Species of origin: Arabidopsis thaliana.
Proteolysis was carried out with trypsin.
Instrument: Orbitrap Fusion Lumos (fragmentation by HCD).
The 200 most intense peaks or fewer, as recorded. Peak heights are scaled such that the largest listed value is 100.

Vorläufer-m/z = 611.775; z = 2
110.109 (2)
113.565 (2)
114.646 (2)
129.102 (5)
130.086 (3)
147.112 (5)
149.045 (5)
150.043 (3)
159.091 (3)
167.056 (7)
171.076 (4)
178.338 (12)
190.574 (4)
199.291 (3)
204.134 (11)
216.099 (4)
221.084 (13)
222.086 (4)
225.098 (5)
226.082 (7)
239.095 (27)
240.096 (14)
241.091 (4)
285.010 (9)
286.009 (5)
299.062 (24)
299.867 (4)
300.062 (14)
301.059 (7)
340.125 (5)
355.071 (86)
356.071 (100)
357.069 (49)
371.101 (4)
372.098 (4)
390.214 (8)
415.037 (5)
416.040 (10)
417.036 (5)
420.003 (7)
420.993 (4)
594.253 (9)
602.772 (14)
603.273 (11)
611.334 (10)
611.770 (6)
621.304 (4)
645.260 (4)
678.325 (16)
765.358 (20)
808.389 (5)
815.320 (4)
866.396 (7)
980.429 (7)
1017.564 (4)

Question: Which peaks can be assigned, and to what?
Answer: 129.102 (y(1)-H2O); 130.086 (y(1)-NH3); 147.112 (y(1)); 159.091 (imm(W)); 204.134 (y(2)); 225.098 (b(2)-H2O); 226.082 (b(2)-NH3); 340.125 (b(3)-NH3); 390.214 (y(3)); 602.772 (prec-H2O++); 603.273 (prec-H2O++ 13C); 621.304 (y(6)); 678.325 (y(7)); 765.358 (y(8)); 815.320 (b(9)-H2O); 866.396 (y(9)); 980.429 (y(10))

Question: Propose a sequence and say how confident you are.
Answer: QNNTSGGSSWGK
Confidence: confident

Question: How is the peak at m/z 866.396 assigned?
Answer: The signal at m/z 866.396 corresponds to y(9), namely the last 9 residues (TSGGSSWGK), charge 1+.

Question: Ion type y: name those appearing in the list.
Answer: y1, y2, y3, y6, y7, y8, y9 and y10.

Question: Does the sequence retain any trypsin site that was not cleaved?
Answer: None.

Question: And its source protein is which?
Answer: Protein RNA-directed DNA methylation 3 (RDM3, F4JW79), residues 1220 to 1231 (other genes whose proteins hold it: 4).